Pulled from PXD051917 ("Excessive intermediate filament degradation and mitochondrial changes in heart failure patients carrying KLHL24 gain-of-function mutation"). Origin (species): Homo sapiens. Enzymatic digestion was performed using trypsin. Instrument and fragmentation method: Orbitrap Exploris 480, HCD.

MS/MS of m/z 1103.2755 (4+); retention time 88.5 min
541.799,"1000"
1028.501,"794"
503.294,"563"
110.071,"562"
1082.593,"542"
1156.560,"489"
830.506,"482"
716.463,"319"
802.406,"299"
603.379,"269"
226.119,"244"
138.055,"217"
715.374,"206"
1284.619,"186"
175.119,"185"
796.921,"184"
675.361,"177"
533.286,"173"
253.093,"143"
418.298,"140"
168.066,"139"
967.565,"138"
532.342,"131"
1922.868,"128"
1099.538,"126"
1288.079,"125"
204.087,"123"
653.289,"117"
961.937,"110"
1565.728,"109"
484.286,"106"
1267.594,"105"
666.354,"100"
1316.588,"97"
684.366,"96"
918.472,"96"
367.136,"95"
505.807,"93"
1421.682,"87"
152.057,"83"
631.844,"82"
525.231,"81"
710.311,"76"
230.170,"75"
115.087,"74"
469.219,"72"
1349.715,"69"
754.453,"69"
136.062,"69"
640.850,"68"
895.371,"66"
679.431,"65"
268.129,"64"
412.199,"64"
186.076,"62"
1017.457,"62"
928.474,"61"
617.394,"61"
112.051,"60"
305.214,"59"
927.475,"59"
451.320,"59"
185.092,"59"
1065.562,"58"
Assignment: [+304.2071]-LNALNHDPTSPQWGPGPSGEQPMEGSHQGAPESPDSLQR
How sure: very high, 99%
Mods: a TMTpro tag on the N-terminus; Chemical formula: C181[13C]7H286N54[15N]2O65S; Calculated mass: 4409.0692 Da; Mass error: +0.8 ppm; Matched intensity: 84%; Bond coverage: 23 of 38; Protein: Xin actin-binding repeat-containing protein 1 (XIRP1, Q702N8); Taxon: Homo sapiens
Assignments: 110.071 imm. H; 175.119 y1; 185.092 int SP; 226.119 int PQ; 253.093 int HD; 305.214 intact tag; 367.136 int NHD; 412.199 int PQW; 418.298 b1; 469.219 int PQWG; 484.286 b6 2+; 503.294 y4; 525.231 int PGPSGE; 532.342 b2; 533.286 b7-NH3 2+; 541.799 b7 2+; 603.379 b3; 631.844 b9-H2O 2+; 640.850 b9 2+; 675.361 b10-H2O 2+; 684.366 b10 2+; 715.374 y6; 716.463 b4; 796.921 b12 2+; 802.406 y7; 830.506 b5; 918.472 b14 2+; 961.937 y18 2+; 967.565 b6; 1017.457 y19-NH3 2+; 1028.501 y9; 1065.562 b7-NH3; 1082.593 b7; 1099.538 y10; 1156.560 y11; 1267.594 y12-NH3; 1284.619 y12; 1288.079 y25 2+; 1316.588 y26 2+; 1349.715 b10-H2O; 1421.682 y13; 1565.728 y15; 1922.868 y18